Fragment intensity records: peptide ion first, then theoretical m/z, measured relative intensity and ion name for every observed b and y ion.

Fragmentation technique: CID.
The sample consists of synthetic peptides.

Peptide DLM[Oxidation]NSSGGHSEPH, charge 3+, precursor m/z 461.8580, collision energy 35
156.077 2 y1
191.590 1 y3^2+
229.118 12 b2
235.106 8 y4^2+
253.130 15 y2
303.635 1 y5^2+
332.146 1 y6^2+
360.657 5 y7^2+
376.154 7 b3
382.172 1 y3
404.173 15 y8^2+
447.689 17 y9^2+
469.204 2 y4
490.197 2 b4
501.701 1 b10^2+
504.710 98 y10^2+
578.228 100 y11^2+
606.263 1 y5
614.749 1 b12^2+
634.770 1 y12^2+
663.284 1 y6
664.261 1 b6
720.306 1 y7
721.282 1 b7
778.304 1 b8
807.338 1 y8
894.370 1 y9
915.362 1 b9
1002.395 1 b10
1008.413 1 y10
1131.437 1 b11

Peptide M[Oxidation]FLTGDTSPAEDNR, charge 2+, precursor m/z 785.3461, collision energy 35
289.162 17 y2
295.111 22 b2
404.189 13 y3
408.195 47 b3
445.204 4 y8^2+
509.243 23 b4
531.228 1 y10^2+
533.231 12 y4
566.264 5 b5
581.752 2 y11^2+
604.269 6 y5
638.294 11 y12^2+
681.291 22 b6
701.321 100 y6
788.353 1 y7
869.371 32 b8
889.401 38 y8
966.424 1 b9
1004.428 16 y9
1037.461 4 b10
1061.449 74 y10
1162.497 91 y11
1166.503 13 b11
1275.581 23 y12
1281.530 10 b12
1395.573 2 b13
1422.650 1 y13

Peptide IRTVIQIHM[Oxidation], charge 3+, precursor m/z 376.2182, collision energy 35
152.060 1 y2^2+
166.053 5 y1
186.124 1 b3^2+
208.602 5 y3^2+
235.658 12 b4^2+
270.192 3 b2
272.631 25 y4^2+
292.200 57 b5^2+
303.112 10 y2
329.173 26 y5^2+
356.229 63 b6^2+
371.240 1 b3
412.771 7 b7^2+
416.196 76 y3
429.231 1 y7^2+
470.309 100 b4
481.301 6 b8^2+
507.282 3 y8^2+
544.255 95 y4
583.393 25 b5
657.339 7 y5
711.451 4 b6
756.407 1 y6
824.535 1 b7

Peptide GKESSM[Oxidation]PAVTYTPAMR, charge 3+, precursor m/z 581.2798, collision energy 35
175.119 1 y1
186.124 2 b2
237.628 5 y4^2+
288.152 2 y5^2+
306.159 1 y2
315.166 3 b3
367.163 3 b7^2+
369.684 4 y6^2+
377.197 3 y3
402.681 20 b8^2+
420.208 16 y7^2+
452.216 40 b9^2+
469.742 8 y8^2+
474.249 38 y4
489.230 5 b5
502.740 27 b10^2+
505.260 20 y9^2+
553.787 33 y10^2+
575.297 100 y5
634.795 39 b12^2+
636.266 19 b6
683.321 1 b13^2+
733.319 8 b7
738.360 22 y6
784.360 3 b15^2+
804.356 7 b8
839.408 23 y7
842.905 1 y15^2+
903.424 12 b9
938.476 11 y8
1004.472 5 b10
1009.514 1 y9
1106.566 1 y10
1167.535 1 b11
1268.583 1 b12

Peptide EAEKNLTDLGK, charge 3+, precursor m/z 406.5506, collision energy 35
147.113 1 y1
159.113 1 y3^2+
201.087 2 b2
204.134 7 y2
216.626 7 y4^2+
267.150 15 y5^2+
317.218 7 y3
323.692 5 y6^2+
330.130 1 b3
343.179 1 b6^2+
380.714 4 y7^2+
393.703 5 b7^2+
432.245 61 y4
444.761 16 y8^2+
451.217 1 b8^2+
458.225 1 b4
507.759 1 b9^2+
509.282 9 y9^2+
533.293 100 y5
536.269 5 b10^2+
544.801 1 y10^2+
572.267 1 b5
646.377 2 y6
786.399 1 b7
901.426 1 b8

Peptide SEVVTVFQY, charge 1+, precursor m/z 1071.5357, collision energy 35
310.140 3 y2
316.150 9 b3
415.219 17 b4
457.208 20 y3
516.266 24 b5
556.277 16 y4
615.335 100 b6
657.324 53 y5
756.393 32 y6
762.403 69 b7
855.461 25 y7
890.462 91 b8
984.504 1 y8

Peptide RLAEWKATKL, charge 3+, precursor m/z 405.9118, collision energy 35
132.102 7 y1
171.118 1 b3^2+
181.126 1 y3^2+
216.644 1 y4^2+
235.640 1 b4^2+
260.197 4 y2
270.192 4 b2
280.692 4 y5^2+
328.679 2 b5^2+
341.230 11 b3
361.245 5 y3
373.732 93 y6^2+
392.727 1 b6^2+
428.245 3 b7^2+
432.282 29 y4
438.253 1 y7^2+
470.272 100 b4
473.771 1 y8^2+
478.769 5 b8^2+
542.817 44 b9^2+
560.377 7 y5
656.352 20 b5
746.456 1 y6
784.446 3 b6
855.484 2 b7
875.499 1 y7
946.536 1 y8
956.531 1 b8
1059.620 1 y9

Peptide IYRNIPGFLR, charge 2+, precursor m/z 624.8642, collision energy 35
175.119 2 y1
277.155 4 b2
288.203 3 y2
295.176 1 y5^2+
351.719 1 y6^2+
379.221 1 b6^2+
407.732 1 b7^2+
433.256 18 b3
435.271 3 y3
481.266 1 b8^2+
486.791 14 y8^2+
492.293 6 y4
537.808 1 b9^2+
547.299 22 b4
568.322 11 y9^2+
589.346 100 y5
660.383 33 b5
702.430 24 y6
757.436 2 b6
814.457 9 b7
816.473 54 y7
961.525 28 b8
972.574 1 y8
1074.609 31 b9
1135.637 1 y9

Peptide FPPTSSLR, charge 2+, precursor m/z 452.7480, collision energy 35
175.119 1 y1
245.128 26 b2
282.161 1 y5^2+
288.203 1 y2
330.687 21 y6^2+
342.181 1 b3
375.235 1 y3
379.214 40 y7^2+
443.229 15 b4
462.267 2 y4
530.261 1 b5
563.315 2 y5
617.293 1 b6
660.367 100 y6
730.377 1 b7
757.420 1 y7

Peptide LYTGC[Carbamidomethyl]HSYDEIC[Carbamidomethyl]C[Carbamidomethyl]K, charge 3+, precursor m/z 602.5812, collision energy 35
234.091 1 y3^2+
277.155 7 b2
290.633 1 y4^2+
307.143 1 y2
355.154 1 y5^2+
366.660 1 b6^2+
378.202 2 b3
410.176 1 b7^2+
412.667 1 y6^2+
435.224 1 b4
467.174 6 y3
491.708 1 b8^2+
494.199 1 y7^2+
537.715 2 y8^2+
549.221 2 b9^2+
580.258 3 y4
595.254 1 b5
606.245 1 y9^2+
613.743 1 b10^2+
686.260 2 y10^2+
709.301 4 y5
714.771 7 y11^2+
732.313 1 b6
750.300 1 b12^2+
765.294 100 y12^2+
824.328 3 y6
830.315 1 b13^2+
846.826 10 y13^2+
982.409 1 b8
987.391 1 y7
1074.423 1 y8
1097.436 1 b9
1226.478 1 b10
1339.562 1 b11

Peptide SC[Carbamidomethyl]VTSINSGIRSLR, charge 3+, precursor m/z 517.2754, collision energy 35
175.119 3 y1
248.070 13 b2
266.172 2 y4^2+
288.203 25 y2
322.714 3 y5^2+
347.138 12 b3
351.224 2 y6^2+
375.235 2 y3
394.741 3 y7^2+
448.186 4 b4
451.762 39 y8^2+
508.304 56 y9^2+
531.336 5 y4
535.218 1 b5
551.820 26 y10^2+
588.296 2 b11^2+
602.344 49 y11^2+
648.302 5 b6
651.878 100 y12^2+
688.354 21 b13^2+
701.442 4 y6
762.345 2 b7
788.474 4 y7
849.377 1 b8
902.517 1 y8
906.399 3 b9
1019.483 1 b10